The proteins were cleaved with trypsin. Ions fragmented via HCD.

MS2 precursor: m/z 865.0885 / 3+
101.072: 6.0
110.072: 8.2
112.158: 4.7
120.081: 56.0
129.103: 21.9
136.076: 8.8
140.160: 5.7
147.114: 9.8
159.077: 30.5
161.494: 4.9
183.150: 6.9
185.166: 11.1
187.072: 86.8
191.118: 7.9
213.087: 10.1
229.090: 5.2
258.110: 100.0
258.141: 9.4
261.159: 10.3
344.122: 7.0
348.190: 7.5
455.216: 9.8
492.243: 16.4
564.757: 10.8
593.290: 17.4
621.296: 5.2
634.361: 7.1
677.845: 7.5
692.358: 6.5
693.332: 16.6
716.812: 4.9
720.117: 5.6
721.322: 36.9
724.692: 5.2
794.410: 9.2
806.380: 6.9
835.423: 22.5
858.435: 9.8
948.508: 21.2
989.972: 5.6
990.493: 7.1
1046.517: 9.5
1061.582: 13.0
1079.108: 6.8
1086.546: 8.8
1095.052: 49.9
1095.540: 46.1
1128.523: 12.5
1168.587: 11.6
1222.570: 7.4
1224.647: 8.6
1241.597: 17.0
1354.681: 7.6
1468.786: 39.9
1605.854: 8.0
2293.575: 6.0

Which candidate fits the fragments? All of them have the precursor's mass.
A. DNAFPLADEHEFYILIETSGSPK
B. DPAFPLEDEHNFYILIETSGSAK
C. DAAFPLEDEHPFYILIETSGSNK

Pick C, DAAFPLEDEHPFYILIETSGSNK.

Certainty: secure
Fragment annotation: 110.072 is immonium H, 120.081 is immonium F, 129.103 is y1-H2O, 136.076 is immonium Y, 147.114 is y1, 159.077 is a2, 187.072 is b2, 258.110 is b3, 261.159 is y2, 348.190 is y3, 455.216 is int. PLED, 492.243 is y5, 593.290 is y6, 634.361 is int. PFYIL, 677.845 is y12-NH3 2+, 721.322 is int. PLEDEH, 794.410 is y14-H2O 2+, 835.423 is y8, 948.508 is y9, 989.972 is y17 2+, 1046.517 is y18 2+, 1061.582 is y10, 1086.546 is y19-NH3 2+, 1095.052 is y19 2+, 1168.587 is y20 2+, 1222.570 is b11, 1224.647 is y11, 1354.681 is y12-NH3, 1468.786 is y13, 1605.854 is y14